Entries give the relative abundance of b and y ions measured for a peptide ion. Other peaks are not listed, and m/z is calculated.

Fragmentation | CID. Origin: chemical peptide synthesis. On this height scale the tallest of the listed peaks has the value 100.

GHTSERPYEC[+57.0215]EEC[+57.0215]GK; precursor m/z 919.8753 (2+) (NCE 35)
296.135 7 b3
364.165 25 y3
493.208 13 y4
512.210 8 b5
529.239 2 b9++
609.254 2 b10++
622.250 7 y5
664.274 5 y10++
668.311 37 b6
673.775 6 b11++
738.296 16 b12++
765.364 11 b7
772.311 12 y12++
782.281 41 y6
818.312 25 b13++
822.835 46 y13++
846.823 27 b14++
891.365 10 y14++
911.323 100 y7
928.427 10 b8
1057.470 52 b9
1074.387 4 y8
1171.439 47 y9
1217.500 7 b10
1327.541 25 y10
1346.543 38 b11
1456.583 5 y11
1475.586 55 b12
1543.615 18 y12
1635.616 6 b13
1644.663 10 y13
1692.638 4 b14

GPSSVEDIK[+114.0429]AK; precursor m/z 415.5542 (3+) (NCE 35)
147.113 6 y1
155.081 17 b2
218.150 34 y2
230.648 6 y3++
242.114 6 b3
287.190 16 y4++
329.146 3 b4
344.703 23 y5++
409.224 22 y6++
428.214 11 b5
458.759 16 y7++
460.288 100 y3
502.275 12 y8++
514.256 14 b9++
545.791 79 y9++
549.775 5 b10++
557.257 15 b6
573.372 10 y4
594.317 5 y10++
672.284 45 b7
688.399 20 y5
785.368 5 b8
817.441 6 y6

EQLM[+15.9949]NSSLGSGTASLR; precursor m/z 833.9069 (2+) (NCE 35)
288.203 4 y2
371.193 2 b3
375.235 21 y3
446.272 14 y4
518.228 2 b4
547.320 9 y5
604.341 33 y6
632.271 2 b5
648.814 6 y13++
691.373 23 y7
705.356 23 y14++
719.303 4 b6
748.395 100 y8
769.386 3 y15++
806.335 5 b7
861.479 31 y9
919.419 8 b8
948.511 37 y10
976.440 2 b9
1035.543 22 y11
1063.472 4 b10
1149.586 27 y12
1221.542 2 b12
1292.579 3 b13
1296.621 10 y13
1409.705 6 y14
1492.695 2 b15

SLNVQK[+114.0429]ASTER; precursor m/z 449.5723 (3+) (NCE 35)
201.123 15 b2
304.162 3 y2
315.166 5 b3
392.719 9 b6++
403.212 21 y6++
405.209 11 y3
414.235 14 b4
428.238 14 b7++
467.241 8 y7++
471.754 2 b8++
492.241 32 y4
516.775 15 y8++
522.278 1 b9++
542.293 9 b5
563.278 13 y5
573.797 100 y9++
630.339 2 y10++

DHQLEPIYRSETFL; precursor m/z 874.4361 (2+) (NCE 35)
253.093 6 b2
381.152 16 b3
494.236 14 b4
576.793 2 b9++
596.293 1 y5
620.309 1 b10++
623.278 39 b5
627.822 1 y10++
684.831 7 b11++
735.355 23 b12++
748.393 2 y12++
752.394 11 y6
808.889 38 b13++
816.923 17 y13++
833.415 6 b7
915.457 10 y7
996.479 6 b8
1028.541 2 y8
1125.594 100 y9
1152.580 4 b9
1239.612 1 b10
1254.636 26 y10
1367.721 19 y11
1368.654 14 b11
1469.702 1 b12
1495.779 12 y12

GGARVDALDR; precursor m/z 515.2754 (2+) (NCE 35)
175.119 40 y1
186.087 1 b3
290.146 3 y2
314.164 2 b7++
342.188 7 b4
344.685 2 y6++
403.230 3 y3
422.735 2 y7++
428.220 5 b9++
441.257 5 b5
458.254 5 y8++
474.267 91 y4
556.284 86 b6
589.294 18 y5
627.321 8 b7
688.362 19 y6
740.405 16 b8
855.432 100 b9